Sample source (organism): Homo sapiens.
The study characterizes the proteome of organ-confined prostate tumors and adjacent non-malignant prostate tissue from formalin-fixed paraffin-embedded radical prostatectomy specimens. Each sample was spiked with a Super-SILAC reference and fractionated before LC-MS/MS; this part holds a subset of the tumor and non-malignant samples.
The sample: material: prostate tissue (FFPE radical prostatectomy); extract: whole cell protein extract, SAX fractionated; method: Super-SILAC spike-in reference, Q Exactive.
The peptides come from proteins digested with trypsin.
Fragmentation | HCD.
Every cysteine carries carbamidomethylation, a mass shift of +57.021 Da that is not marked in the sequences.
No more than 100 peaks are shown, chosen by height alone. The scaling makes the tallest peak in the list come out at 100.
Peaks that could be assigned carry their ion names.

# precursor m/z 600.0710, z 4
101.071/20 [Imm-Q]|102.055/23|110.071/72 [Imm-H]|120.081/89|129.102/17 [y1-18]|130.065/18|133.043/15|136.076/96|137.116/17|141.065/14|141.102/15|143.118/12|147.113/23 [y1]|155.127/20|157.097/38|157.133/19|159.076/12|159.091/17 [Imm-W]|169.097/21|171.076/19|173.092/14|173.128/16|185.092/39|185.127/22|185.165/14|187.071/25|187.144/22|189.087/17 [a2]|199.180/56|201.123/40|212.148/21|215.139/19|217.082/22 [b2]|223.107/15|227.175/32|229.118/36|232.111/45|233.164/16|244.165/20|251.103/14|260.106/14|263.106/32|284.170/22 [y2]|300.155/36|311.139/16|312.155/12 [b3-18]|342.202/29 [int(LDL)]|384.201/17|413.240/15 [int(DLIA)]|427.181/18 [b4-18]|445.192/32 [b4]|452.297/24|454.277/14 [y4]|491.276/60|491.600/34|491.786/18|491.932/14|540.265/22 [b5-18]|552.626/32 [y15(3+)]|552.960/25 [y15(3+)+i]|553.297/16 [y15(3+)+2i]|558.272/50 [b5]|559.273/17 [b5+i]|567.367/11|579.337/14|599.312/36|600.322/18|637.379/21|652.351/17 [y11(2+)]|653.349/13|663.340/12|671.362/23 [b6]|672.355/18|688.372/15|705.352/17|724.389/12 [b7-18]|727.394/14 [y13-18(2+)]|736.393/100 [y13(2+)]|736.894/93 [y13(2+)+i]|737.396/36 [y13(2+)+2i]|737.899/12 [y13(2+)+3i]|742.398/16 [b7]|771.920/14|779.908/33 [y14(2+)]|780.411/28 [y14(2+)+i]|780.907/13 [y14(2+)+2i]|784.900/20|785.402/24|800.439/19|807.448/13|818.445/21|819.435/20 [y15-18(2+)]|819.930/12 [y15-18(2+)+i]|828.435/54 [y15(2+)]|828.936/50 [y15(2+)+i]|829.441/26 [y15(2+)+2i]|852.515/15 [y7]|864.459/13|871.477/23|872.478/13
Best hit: N(deam)TLDLIAPSPADAQHWVLGLHK
Probability: 0.99
Mods: deamidation on N1 | Formula: C109H169N29O32 | Theoretical neutral mass: 2396.2488 Da | Explained intensity: 42% | Backbone bonds with an ion: 12 of 21 | Source protein: 1-phosphatidylinositol 4,5-bisphosphate phosphodiesterase delta-1 (PLCD1, P51178) | Species: Homo sapiens | Order not fixed by the main ion series: N1-T2, L3-D4, P10-A11, D12-H15, W16-L18, G19-L20